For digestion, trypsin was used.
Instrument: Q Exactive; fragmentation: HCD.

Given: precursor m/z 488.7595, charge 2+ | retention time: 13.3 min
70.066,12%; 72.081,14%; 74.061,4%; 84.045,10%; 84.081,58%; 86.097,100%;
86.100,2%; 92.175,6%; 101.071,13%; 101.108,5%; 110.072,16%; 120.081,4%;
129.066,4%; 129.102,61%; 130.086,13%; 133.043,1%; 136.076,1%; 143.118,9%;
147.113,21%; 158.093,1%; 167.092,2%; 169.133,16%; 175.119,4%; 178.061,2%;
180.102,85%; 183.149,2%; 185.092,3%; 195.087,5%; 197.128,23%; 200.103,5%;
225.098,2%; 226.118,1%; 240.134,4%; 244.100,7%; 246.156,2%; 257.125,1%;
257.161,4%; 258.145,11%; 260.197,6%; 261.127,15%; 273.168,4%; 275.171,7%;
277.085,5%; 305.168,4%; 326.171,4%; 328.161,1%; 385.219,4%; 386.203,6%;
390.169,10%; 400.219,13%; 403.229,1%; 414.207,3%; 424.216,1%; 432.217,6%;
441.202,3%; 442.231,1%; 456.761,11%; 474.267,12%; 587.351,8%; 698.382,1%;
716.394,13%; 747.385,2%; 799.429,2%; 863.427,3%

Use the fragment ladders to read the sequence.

With m/z 488.7595 and charge 2+, the precursor has a neutral mass of 975.504 Da.

y ions read from the C-terminal end; the starting point is water plus a proton (19.018):
y1 147.113: +128.095 = K
y2 275.171: +128.058 = Q
y3 403.229: +128.058 = Q
y4 474.267: +71.038 = A
y5 587.351: +113.084 = L/I
y6 716.394: +129.043 = E
y7 863.427: +147.033 = M(+15.99)
Remainder from the last y ion to MH+: 113.08 = L/I

The b series goes from the N-terminus, and its starting value is a proton (1.007):
b2 261.127: +260.120 = possibly L/I + M(+15.99), or P + Y
b3 390.169: +129.042 = E

It matches LM[+15.9949]EIAQQK, which is 975.506 Da by calculation. The steps do not tell L from I, so the letters chosen there are not shown by the ladders.

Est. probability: 99%
Fragment annotation:
ion	m/z
imm. E-H2O	84.045
imm. K-NH3	84.081
imm. L/I	86.097
imm. Q	101.071
imm. K	101.108
y1-H2O	129.102
y1-NH3	130.086
y1	147.113
b2-CH4SO	197.128
y2-H2O	257.161
y2-NH3	258.145
b2	261.127
y2	275.171
b3-CH4SO	326.171
internal AQQ	328.161
y3-H2O	385.219
y3-NH3	386.203
b3	390.169
y7-CH4SO²⁺	400.219
y3	403.229
y7²⁺	432.217
internal EIAQ	442.231
prec-CH4SO²⁺	456.761
y4	474.267
y5	587.351
y6-H2O	698.382
y6	716.394
y7-CH4SO	799.429
y7	863.427